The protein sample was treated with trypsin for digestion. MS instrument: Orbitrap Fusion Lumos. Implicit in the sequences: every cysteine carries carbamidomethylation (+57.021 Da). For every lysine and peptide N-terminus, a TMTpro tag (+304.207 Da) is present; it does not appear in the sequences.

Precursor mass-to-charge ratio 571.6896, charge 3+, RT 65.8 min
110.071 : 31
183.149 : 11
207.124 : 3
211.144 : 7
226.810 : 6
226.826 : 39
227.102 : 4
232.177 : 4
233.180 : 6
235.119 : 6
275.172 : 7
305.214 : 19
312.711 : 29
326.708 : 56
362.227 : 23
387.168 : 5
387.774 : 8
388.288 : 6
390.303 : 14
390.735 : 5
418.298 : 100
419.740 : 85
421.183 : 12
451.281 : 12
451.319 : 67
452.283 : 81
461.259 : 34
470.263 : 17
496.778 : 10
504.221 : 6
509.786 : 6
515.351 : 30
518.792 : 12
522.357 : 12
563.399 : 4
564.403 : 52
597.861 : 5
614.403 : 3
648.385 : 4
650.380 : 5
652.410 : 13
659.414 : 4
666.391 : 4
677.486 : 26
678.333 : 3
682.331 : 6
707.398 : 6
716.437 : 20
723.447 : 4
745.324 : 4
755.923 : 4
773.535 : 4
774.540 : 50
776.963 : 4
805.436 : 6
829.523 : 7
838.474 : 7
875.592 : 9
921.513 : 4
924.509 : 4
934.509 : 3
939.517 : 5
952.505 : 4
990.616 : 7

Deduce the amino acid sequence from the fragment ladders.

The neutral mass of the precursor (m/z 571.6896, 3+) is 1712.047 Da.

We read the y series from the C-terminus, starting from water plus a proton (19.018):
y1 451.319: +432.301 = K(+304.21)
y2 564.403: +113.084 = L/I
y3 677.486: +113.083 = L/I
y4 774.540: +97.054 = P
y5 875.592: +101.052 = T
y6 990.616: +115.024 = D
End of the y ladder to MH+: 722.44 = a gap (residues unknown)

b series, N-terminal end first, starting from the mass of a proton (1.007):
b1 418.298: +417.291 = L/I with the terminal +304.21
b2 515.351: +97.053 = P
b3 652.410: +137.059 = H
b4 723.447: +71.037 = A
b5 838.474: +115.027 = D
b6 939.517: +101.043 = T

Peptide matched to the spectrum: LPHADTPLLK, computed mass 1712.048 Da. The masses do not tell L from I, so that choice is not read from the ladders.

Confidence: almost certain, 99%
What each peak is:
| m/z | ion |
|---|---|
| 451.319 | y1 |
| 564.403 | y2 |
| 677.486 | y3 |
| 774.540 | y4 |
| 387.774 | y4²⁺ |
| 875.592 | y5 |
| 990.616 | y6 |
| 648.385 | y9²⁺ |
| 418.298 | b1 |
| 515.351 | b2 |
| 652.410 | b3 |
| 326.708 | b3²⁺ |
| 723.447 | b4 |
| 362.227 | b4²⁺ |
| 838.474 | b5 |
| 419.740 | b5²⁺ |
| 939.517 | b6 |
| 470.263 | b6²⁺ |
| 518.792 | b7²⁺ |
| 921.513 | b6-H2O |
| 461.259 | b6-H2O²⁺ |
| 509.786 | b7-H2O²⁺ |
| 390.303 | a1 |
| 183.149 | int(PL-CO) |
| 207.124 | int(PH-CO) |
| 211.144 | int(PL) |
| 235.119 | int(PH) |
| 421.183 | int(PHAD) |
| 110.071 | imm. H |
| 305.214 | intact tag |